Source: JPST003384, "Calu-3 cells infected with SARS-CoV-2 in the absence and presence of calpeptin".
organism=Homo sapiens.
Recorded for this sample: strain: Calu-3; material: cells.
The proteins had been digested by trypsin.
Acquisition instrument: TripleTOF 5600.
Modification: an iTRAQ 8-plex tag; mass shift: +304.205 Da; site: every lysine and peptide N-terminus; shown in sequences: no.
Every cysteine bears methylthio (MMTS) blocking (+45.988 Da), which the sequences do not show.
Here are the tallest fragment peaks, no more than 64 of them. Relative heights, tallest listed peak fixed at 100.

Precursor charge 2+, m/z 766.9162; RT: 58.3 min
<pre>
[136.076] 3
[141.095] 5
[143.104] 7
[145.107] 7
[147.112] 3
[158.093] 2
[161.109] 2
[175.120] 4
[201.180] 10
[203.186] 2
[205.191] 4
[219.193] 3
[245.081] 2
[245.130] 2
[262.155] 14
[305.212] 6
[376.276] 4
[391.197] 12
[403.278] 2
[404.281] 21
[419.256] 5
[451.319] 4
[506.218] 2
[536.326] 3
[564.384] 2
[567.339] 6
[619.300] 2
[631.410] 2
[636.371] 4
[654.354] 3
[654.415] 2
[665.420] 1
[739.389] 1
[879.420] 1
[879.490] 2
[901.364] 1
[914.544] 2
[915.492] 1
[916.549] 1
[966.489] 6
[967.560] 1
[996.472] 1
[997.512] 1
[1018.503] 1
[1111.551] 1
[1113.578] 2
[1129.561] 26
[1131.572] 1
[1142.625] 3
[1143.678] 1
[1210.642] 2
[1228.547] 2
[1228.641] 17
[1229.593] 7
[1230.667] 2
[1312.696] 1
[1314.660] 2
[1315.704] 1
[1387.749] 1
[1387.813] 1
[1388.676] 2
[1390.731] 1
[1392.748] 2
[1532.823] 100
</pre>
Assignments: 136.076 (imm(Y)) | 158.093 (y1-NH3) | 175.120 (y1) | 262.155 (y2) | 305.212 (cleaved tag) | 391.197 (y3) | 404.281 (b1) | 506.218 (y4) | 567.339 (b2) | 619.300 (y5) | 636.371 (b3-H2O) | 914.544 (b5) | 966.489 (y8) | 1111.551 (y9-H2O) | 1129.561 (y9) | 1142.625 (b7) | 1532.823 (parent)
Best match: VYSLFLDESR
Confidence in the match: 99%
Chemical formula: C63[13C]7H109N16[15N]O21
Theoretical neutral mass: 1531.8189 Da
Explained intensity: 61%
Bonds covered: 7 of 9
Protein's organism: Homo sapiens
Residues the ladder does not order: S3-F5